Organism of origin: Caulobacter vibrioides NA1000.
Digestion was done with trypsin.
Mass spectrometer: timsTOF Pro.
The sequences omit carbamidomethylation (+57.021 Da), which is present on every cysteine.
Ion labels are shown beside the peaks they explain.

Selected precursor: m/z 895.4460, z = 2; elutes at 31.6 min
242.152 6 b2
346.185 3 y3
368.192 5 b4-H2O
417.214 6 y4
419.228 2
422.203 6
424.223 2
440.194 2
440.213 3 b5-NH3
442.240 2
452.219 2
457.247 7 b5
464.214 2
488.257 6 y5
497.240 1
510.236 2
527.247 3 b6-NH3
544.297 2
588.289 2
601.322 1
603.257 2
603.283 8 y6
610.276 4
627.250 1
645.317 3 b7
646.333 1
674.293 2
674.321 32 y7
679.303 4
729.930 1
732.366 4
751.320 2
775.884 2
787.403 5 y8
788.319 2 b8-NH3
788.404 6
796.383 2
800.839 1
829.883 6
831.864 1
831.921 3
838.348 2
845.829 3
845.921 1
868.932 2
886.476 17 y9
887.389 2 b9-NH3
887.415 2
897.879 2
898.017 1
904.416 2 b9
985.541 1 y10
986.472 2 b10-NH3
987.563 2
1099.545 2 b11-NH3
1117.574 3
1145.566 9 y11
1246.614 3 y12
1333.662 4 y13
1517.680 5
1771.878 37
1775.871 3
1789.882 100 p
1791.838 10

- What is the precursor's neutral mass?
  Subtract 1.00728 from the m/z and multiply the result by 2: 1788.877 Da.

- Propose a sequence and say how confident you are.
  QIGSASTCVVIADAANGR
Match confidence: 99%
Could also be: none in contention

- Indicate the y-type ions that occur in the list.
  y3, y4, y5, y6, y7, y8, y9, y10, y11, y12 and y13.

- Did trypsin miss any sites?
  No missed cleavages.

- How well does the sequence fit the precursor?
  Computed m/z 895.4467, giving -0.8 ppm error.